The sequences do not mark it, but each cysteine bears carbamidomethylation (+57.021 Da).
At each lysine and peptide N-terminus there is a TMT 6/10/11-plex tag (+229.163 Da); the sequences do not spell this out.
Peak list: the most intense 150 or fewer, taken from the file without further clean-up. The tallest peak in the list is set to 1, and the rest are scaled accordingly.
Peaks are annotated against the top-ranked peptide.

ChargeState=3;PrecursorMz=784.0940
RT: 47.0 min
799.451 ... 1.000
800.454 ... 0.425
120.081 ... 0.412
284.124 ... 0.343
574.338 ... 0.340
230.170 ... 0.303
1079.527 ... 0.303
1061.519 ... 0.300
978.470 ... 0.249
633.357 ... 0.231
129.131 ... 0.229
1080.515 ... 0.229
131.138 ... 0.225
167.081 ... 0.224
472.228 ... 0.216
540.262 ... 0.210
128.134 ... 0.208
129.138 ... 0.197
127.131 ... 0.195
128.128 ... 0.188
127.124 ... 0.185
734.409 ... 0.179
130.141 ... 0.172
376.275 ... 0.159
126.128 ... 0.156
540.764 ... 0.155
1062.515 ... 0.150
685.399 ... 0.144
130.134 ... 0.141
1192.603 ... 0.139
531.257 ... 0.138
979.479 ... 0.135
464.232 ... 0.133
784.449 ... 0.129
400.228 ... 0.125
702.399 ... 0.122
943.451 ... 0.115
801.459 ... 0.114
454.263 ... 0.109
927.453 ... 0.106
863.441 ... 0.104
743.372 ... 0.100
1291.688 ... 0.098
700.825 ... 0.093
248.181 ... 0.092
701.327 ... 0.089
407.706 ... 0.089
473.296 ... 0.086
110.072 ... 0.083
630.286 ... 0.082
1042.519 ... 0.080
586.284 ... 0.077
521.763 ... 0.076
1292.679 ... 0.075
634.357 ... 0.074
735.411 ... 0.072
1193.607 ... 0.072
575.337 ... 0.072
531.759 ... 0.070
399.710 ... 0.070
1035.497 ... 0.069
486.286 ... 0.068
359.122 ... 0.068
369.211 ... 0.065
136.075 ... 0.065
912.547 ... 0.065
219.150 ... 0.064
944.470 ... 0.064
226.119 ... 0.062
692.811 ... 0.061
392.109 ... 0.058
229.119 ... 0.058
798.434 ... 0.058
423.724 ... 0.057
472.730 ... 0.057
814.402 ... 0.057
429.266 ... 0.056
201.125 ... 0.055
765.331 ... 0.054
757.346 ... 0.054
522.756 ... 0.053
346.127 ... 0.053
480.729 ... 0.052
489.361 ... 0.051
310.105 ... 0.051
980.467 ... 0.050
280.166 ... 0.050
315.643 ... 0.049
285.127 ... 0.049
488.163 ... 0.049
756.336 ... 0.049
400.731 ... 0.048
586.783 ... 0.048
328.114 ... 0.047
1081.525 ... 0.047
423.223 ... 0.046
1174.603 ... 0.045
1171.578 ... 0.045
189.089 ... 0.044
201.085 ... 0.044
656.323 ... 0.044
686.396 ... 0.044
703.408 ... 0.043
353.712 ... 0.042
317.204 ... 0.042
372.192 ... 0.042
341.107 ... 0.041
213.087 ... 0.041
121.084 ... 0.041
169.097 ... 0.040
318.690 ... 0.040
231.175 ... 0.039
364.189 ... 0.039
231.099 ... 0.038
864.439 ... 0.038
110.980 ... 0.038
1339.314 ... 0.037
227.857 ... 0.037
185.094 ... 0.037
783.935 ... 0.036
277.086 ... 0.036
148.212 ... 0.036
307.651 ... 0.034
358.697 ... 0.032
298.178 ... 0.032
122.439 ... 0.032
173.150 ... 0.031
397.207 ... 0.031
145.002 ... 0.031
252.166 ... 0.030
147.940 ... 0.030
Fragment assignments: 120.08 = immonium F, 121.08 = immonium F M+1, 126.13 = reporter, 127.12 = reporter, 127.13 = reporter, 128.13 = reporter, 128.13 = reporter, 129.13 = reporter, 129.14 = reporter, 130.13 = reporter, 130.14 = reporter, 131.14 = reporter, 213.09 = int TE-18, 226.12 = int PQ, 230.17 = cleaved tag, 231.10 = int TE, 231.18 = cleaved tag M+1, 328.11 = int TED-18, 346.13 = int TED, 376.28 = y1, 400.23 = y5(2+), 400.73 = y5(2+) M+1, 429.27 = b2, 473.30 = y2, 486.29 = b3, 574.34 = y3, 575.34 = y3 M+1, 633.36 = b4, 634.36 = b4 M+1, 702.40 = y4, 703.41 = y4 M+1, 734.41 = b5, 735.41 = b5 M+1, 799.45 = y5, 800.45 = y5 M+1, 801.46 = y5 M+2, 863.44 = b6, 864.44 = b6 M+1, 912.55 = y6, 978.47 = b7, 979.48 = b7 M+1, 1061.52 = b8-18, 1062.52 = b8-18 M+1, 1079.53 = b8, 1174.60 = b9-18, 1192.60 = b9, 1193.61 = b9 M+1, 1291.69 = b10
Putative peptide: AQGFTEDTIVFLPQTD[-18.0106]K (80%); else AQGFTEDTIVFLPQT[-18.0106]DK (10%)
Positional isomers that this scan does not fully resolve.
From protein: Prostaglandin-H2 D-isomerase (PTGDS, P41222); Position in protein: 169-185; Species: Homo sapiens; Neutral mass: 2349.260 Da

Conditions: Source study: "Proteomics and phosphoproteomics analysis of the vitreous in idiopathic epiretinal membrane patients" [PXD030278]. Organism: Homo sapiens. Protein cleavage by trypsin. The instrument in this experiment was Orbitrap Exploris 480; ions were fragmented by HCD.